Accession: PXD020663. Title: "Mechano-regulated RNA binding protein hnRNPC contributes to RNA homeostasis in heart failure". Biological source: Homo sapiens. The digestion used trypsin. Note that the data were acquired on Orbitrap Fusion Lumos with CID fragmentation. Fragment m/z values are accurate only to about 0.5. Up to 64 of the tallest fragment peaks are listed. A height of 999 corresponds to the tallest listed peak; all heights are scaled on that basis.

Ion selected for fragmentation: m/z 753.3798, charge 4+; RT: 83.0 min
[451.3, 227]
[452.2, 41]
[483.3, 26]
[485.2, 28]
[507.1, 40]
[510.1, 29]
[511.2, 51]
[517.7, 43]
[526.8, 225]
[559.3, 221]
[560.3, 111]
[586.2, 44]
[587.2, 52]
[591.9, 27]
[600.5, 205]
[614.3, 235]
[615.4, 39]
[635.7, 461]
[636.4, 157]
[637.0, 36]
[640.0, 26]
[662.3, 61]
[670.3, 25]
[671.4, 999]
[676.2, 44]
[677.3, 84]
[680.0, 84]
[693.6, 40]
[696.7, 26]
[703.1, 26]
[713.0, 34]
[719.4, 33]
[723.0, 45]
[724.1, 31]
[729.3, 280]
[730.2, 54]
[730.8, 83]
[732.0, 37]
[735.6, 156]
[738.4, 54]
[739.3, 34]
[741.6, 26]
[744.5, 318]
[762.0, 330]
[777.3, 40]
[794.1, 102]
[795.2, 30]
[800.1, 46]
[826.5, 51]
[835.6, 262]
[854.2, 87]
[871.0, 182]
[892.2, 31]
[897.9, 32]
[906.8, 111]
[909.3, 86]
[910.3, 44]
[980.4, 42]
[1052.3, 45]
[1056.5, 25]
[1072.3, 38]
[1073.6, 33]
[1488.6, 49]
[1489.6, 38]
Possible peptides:
  (+304.21)-EEVDQM(+15.99)FAAFPPDVTGNLDYK(+304.21), 99%
Mods: a TMTpro tag on the N-terminus, oxidation on M6 and a TMTpro tag on K21
Elemental formula: C123[13C]14H206N26[15N]4O43S
Calculated mass: 3009.4927 Da
Precursor error: -0.9 ppm
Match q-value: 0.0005
From protein: Myosin regulatory light chain 2, ventricular/cardiac muscle isoform (MYL2, P10916)
Species: Homo sapiens
Neutral mass: 3009.490 Da
Residues the ladder does not order: E1-V3, Q5-M6, P11-L18
Peaks accounted for:
b9^2+ 671.4
b8^2+ 635.7
y11^2+ 762.0
b10^2+ 744.5
y3 729.3
y12^2+ 835.6
y2 614.3
y1 451.3
b6^2+ 526.8
b7^2+ 600.5
y13^2+ 871.0
y14^2+ 906.8
b3 662.3
y3 iso1 730.2
b10 1488.6
b6 1052.3
y1 iso1 452.2
b4 777.3
y2 iso1 615.4
b10 iso1 1489.6